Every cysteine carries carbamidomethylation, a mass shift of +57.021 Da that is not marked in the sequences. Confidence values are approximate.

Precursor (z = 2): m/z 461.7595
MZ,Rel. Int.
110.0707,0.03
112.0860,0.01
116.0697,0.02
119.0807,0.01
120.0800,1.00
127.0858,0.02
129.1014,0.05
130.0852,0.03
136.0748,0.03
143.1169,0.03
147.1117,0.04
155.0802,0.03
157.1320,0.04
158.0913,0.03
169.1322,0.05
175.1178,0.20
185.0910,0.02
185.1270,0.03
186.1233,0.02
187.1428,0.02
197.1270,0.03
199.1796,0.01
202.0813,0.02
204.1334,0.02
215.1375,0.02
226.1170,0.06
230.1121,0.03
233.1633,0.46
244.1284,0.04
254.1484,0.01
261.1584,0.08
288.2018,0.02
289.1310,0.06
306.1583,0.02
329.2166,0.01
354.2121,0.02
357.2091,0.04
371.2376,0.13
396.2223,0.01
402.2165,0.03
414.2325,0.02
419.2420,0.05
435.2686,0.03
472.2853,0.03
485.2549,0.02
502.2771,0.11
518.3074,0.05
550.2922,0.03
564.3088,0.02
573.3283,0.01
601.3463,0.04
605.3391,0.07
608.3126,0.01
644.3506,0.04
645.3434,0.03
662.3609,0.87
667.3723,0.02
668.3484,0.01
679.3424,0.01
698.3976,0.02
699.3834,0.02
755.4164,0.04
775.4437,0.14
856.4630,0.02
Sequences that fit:
- FLGSVIMR [99%]
Mods: none | Elemental formula: C42H71N11O10S | Theoretical neutral mass: 921.5106 Da | Precursor error: -6.7 ppm | Explained intensity: 71% | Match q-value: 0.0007 | Protein match: Mediator of RNA polymerase II transcription subunit 14 (MED14, O60244) | Location: 1210-1217 | Protein's organism: Homo sapiens | Observed mass: 921.504 Da | Order not shown by the fragments: none
Peak annotations: 112.09 -> imm. R-NH3, 120.08 -> imm. F, 158.09 -> y1-NH3, 175.12 -> y1, 226.12 -> GSV-H2O internal, 233.16 -> a2, 244.13 -> GSV internal, 261.16 -> b2, 289.13 -> y2-NH3, 306.16 -> y2, 357.21 -> LGSV internal, 402.22 -> y3-NH3, 419.24 -> y3, 518.31 -> y4, 605.34 -> y5, 644.35 -> y6-H2O, 662.36 -> y6, 775.44 -> y7
Probably co-isolated: LATQLTGPVMPVR/3 at m/z 461.60, with 185.13 -> b2, 371.24 -> y3, 414.23 -> b4, 502.28 -> y4, 601.35 -> y5, 698.40 -> y6, 755.42 -> y7, 856.46 -> y8

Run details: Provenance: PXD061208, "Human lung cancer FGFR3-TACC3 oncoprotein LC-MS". The sample was prepared from Homo sapiens. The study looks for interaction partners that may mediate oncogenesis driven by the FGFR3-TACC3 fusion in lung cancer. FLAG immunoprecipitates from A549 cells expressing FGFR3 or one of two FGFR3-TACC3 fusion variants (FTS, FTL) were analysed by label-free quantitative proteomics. Recorded for this sample: strain: A549; material: cell lysate immunoprecipitate; extract: anti-FLAG immunoprecipitation. Protease for the digest: trypsin. These are HCD spectra acquired on Orbitrap Exploris 480.